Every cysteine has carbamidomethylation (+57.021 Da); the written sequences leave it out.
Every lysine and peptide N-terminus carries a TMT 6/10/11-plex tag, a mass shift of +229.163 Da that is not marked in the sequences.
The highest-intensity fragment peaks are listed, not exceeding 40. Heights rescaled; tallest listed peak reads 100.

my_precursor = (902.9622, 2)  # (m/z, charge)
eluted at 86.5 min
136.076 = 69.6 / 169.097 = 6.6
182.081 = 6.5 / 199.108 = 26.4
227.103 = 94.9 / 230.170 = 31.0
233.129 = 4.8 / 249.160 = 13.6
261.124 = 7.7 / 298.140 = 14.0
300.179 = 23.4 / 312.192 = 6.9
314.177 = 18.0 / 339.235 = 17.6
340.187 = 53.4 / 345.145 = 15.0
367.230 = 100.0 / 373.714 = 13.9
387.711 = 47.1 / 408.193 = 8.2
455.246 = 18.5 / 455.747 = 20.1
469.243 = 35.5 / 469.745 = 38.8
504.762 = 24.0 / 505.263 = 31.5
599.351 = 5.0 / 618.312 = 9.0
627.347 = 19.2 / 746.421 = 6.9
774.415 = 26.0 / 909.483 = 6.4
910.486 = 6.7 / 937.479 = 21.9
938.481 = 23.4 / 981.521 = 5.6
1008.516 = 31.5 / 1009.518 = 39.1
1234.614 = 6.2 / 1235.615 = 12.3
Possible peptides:
1) HPYFYAPELLYY: 99%
Mods: only the fixed ones
Molecular formula: C89[13C]4H122N15[15N]O21
Theoretical neutral mass: 1803.9075 Da
Error: +1.3 ppm
Precursor neutral mass: 1803.910 Da
Specificity: one end was not made by the enzyme
Stretches of unproven order: P2-Y3, P7-E8
Labelled peaks: 136.08 [imm(Y)], 182.08 [y1], 230.17 [intact tag], 298.14 [APE internal], 339.24 [a1], 340.19 [PEL internal], 345.15 [y2], 367.23 [b1], 408.19 [PYF internal], 504.76 [b6++], 599.35 [a3], 627.35 [b3], 746.42 [a4], 774.42 [b4], 909.48 [a5], 910.49 [a5 M+1], 937.48 [b5], 938.48 [b5 M+1], 1008.52 [b6], 1009.52 [b6 M+1], 1234.61 [b8]

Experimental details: Species listed for the study: Homo sapiens and Mus musculus. The sample: method: TMT isobaric labelling, high pH reversed-phase fractionation, nanoLC-MS/MS DDA; fraction: fraction 3. Digestion of the proteins employed trypsin. MS2 fragmentation method: HCD.